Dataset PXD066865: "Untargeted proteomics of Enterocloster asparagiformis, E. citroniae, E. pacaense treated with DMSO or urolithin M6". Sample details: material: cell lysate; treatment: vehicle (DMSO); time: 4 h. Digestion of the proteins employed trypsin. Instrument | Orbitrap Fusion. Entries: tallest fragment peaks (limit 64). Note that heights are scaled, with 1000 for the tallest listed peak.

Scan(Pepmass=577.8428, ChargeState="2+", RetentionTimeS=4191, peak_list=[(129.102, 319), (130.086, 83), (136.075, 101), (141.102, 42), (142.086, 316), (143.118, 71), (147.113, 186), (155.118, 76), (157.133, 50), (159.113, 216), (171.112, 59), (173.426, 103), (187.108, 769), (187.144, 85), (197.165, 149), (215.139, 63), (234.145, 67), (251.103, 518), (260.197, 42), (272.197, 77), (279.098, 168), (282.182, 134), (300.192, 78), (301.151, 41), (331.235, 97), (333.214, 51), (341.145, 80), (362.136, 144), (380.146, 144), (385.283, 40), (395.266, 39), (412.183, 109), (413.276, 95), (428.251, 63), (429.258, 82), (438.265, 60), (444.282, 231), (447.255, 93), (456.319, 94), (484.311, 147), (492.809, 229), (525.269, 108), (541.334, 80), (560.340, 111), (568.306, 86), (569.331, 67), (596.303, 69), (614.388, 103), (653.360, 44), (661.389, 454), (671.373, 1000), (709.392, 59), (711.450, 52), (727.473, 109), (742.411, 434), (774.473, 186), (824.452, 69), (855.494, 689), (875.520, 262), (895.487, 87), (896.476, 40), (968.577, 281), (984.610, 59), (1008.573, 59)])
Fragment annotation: {"147.113": "y1 +K", "260.197": "y2 +I", "331.235": "y3 +A", "671.373": "y7", "742.411": "y8 +A", "855.494": "y9 +L", "428.251": "y9^2+", "968.577": "y10 +L", "300.192": "b2 +K(+58.01)L", "413.276": "b3 +L", "484.311": "b4 +A", "824.452": "b8", "895.487": "b9 +A", "1008.573": "b10 +I", "129.102": "y1-H2O", "130.086": "y1-NH3", "653.360": "y7-H2O", "282.182": "b2-H2O", "395.266": "b3-H2O", "159.113": "a1", "272.197": "a2", "385.283": "a3", "456.319": "a4", "569.331": "p-NH3^2+", "341.145": "internal PGAD", "412.183": "internal PGADA", "525.269": "internal PGADAI"}
Best match: K(+58.01)LLAPGADAIK
Probability: 75%